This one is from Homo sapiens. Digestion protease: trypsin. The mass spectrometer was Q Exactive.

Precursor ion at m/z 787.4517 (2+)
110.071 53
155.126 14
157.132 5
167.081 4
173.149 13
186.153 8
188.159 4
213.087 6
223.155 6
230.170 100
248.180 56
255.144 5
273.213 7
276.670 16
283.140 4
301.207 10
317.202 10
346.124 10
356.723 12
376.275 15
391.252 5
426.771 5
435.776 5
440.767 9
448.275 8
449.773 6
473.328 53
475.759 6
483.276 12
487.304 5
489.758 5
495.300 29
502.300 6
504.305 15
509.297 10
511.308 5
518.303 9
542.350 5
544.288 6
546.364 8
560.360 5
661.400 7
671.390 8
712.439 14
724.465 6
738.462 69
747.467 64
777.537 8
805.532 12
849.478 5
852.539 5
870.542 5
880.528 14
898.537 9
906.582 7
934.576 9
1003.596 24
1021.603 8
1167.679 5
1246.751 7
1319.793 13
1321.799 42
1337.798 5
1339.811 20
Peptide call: [TMT6plex]-AFK[TMT6plex]ES[Phospho]PK[TMT6plex]
Conf.: 99%
Formula: C61[13C]12H120N12[15N]3O20P; Monoisotopic mass: 1572.8885 Da; Mass error: +0.2 ppm; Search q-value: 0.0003; Protein match: Proliferation marker protein Ki-67 (MKI67, P46013); Location: 2524-2530; Species: Homo sapiens; Neutral mass: 1572.889 Da; Order not shown by the fragments: none
Assignments:
110.071 53 ?
155.126 14 ?
157.132 5 ?
167.081 4 ?
173.149 13 ?
186.153 8 ?
188.159 4 ?
213.087 6 ?
223.155 6 ?
230.170 100 cleaved tag
248.180 56 ?
255.144 5 ?
273.213 7 a1
276.670 16 ?
283.140 4 ?
301.207 10 b1
317.202 10 ?
346.124 10 ?
356.723 12 ?
376.275 15 y1
391.252 5 ?
426.771 5 ?
435.776 5 ?
440.767 9 ?
448.275 8 b2
449.773 6 ?
473.328 53 y2
475.759 6 ?
483.276 12 ?
487.304 5 ?
489.758 5 ?
495.300 29 ?
502.300 6 b5-H3PO4^2
504.305 15 ?
509.297 10 ?
511.308 5 ?
518.303 9 ?
542.350 5 y3-H3PO4
544.288 6 ?
546.364 8 ?
560.360 5 ?
661.400 7 ?
671.390 8 y4-H3PO4
712.439 14 ?
724.465 6 ?
738.462 69 precursor-H3PO4^2
747.467 64 ?
777.537 8 a3
805.532 12 b3
849.478 5 ?
852.539 5 ?
870.542 5 ?
880.528 14 ?
898.537 9 ?
906.582 7 a4
934.576 9 b4
1003.596 24 b5-H3PO4
1021.603 8 ?
1167.679 5 ?
1246.751 7 ?
1319.793 13 ?
1321.799 42 ?
1337.798 5 ?
1339.811 20 ?